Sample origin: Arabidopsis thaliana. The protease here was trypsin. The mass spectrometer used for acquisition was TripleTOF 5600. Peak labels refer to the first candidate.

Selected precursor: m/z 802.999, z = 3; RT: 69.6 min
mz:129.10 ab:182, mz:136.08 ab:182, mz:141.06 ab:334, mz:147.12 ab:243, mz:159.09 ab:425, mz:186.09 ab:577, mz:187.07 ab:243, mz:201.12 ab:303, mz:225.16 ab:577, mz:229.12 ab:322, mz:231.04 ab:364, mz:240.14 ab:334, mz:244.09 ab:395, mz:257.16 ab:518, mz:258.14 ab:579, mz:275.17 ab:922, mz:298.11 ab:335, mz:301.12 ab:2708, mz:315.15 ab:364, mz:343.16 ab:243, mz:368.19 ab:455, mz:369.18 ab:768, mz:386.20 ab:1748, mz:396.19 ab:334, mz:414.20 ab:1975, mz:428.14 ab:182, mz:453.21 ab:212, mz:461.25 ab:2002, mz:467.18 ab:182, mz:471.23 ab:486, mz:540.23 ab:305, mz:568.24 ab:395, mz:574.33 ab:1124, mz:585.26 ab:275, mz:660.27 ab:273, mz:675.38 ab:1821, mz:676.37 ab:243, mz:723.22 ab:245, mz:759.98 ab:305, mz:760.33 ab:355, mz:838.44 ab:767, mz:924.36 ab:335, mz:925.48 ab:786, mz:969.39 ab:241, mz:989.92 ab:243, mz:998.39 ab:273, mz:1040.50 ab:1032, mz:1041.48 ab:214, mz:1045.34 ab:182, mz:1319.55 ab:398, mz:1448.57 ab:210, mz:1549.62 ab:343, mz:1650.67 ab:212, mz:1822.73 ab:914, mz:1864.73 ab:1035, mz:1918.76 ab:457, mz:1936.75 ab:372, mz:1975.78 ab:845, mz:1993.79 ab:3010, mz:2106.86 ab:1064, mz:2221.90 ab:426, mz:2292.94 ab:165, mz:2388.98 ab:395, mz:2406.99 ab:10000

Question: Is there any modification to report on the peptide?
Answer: Yes, this peptide has glutathionylation on C12.

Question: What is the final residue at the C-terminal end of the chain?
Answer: Lysine (K)

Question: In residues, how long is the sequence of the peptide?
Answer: 20 residues in total.

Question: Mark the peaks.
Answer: y(1) at 147.12, y(2) at 275.17, y(3) at 461.25, y(4) at 574.33, y(5) at 675.38, y(6) at 838.44, y(7) at 925.48, y(8) at 1040.50, y(9) at 1448.57, y(10) at 1549.62, y(11) at 1650.67, y(13) at 1822.73, y(14) at 1936.75, y(15) at 1993.79, y(16) at 2106.86, y(17) at 2221.90, y(18) at 2292.94, b(3) at 186.09, b(4) at 301.12, b(5) at 414.20, b(6) at 471.23, b(7) at 585.26, y(1)-H2O at 129.10, y(2)-NH3 at 258.14, y(14)-H2O at 1918.76, y(15)-H2O at 1975.78, b(5)-H2O at 396.19, b(6)-H2O at 453.21, b(7)-NH3 at 568.24, a(5) at 386.20, precursor at 2406.99, internal AD at 187.07, internal GAD at 244.09, internal WQ at 315.15, internal DSYT at 467.18, Imm-Y at 136.08, Imm-W at 159.09

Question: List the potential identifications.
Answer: GGADLGNGDTTC[Glutathione]DSYTLWQK
Confidence: 0.90
Lower-ranked matches: none close

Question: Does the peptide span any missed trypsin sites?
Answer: It has none.

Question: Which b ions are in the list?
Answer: b3, b4, b5, b6 and b7.

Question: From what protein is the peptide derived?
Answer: Myrosinase 1 (TGG1, P37702), residues 80 to 99; it is shared, with other genes numbering 3.

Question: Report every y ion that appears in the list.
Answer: y1, y2, y3, y4, y5, y6, y7, y8, y9, y10, y11, y13, y14, y15, y16, y17 and y18.